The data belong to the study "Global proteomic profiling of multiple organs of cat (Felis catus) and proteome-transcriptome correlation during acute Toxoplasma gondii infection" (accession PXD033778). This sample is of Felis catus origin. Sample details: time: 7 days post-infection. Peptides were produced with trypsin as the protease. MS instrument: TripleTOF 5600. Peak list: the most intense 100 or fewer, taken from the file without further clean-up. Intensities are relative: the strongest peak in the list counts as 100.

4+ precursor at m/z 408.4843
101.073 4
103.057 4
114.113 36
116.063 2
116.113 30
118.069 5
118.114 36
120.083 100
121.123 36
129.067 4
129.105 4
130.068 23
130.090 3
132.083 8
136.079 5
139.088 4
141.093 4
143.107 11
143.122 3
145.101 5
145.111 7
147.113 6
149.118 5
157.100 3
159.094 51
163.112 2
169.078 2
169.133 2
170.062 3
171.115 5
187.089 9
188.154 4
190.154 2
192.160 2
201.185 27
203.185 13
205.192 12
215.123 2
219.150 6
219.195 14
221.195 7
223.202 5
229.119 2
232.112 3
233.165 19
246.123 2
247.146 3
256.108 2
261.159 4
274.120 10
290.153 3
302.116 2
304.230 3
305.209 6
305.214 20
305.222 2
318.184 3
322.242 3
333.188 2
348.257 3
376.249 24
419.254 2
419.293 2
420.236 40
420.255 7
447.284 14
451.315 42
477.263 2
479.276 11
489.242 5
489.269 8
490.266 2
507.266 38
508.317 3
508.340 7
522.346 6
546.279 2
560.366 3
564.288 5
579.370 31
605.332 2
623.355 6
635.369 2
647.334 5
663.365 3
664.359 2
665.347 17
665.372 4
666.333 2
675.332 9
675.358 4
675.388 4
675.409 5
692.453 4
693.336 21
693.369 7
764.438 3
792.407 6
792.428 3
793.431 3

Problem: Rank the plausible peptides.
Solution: {"[+304.2054]-DSWVFLGAK[+304.2054]": "probable"}

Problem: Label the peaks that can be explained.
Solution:
tag reporter	114.113
tag reporter	116.113
tag reporter	118.114
immonium W	159.094
intact tag	305.209
b1	420.236
y1	451.315
a2	479.276
b2	507.266
y2	522.346
y3	579.370
a3	665.347
b3-H2O	675.332
y4	692.453
b3	693.336
b4	792.407

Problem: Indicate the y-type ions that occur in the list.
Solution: y1, y2, y3 and y4.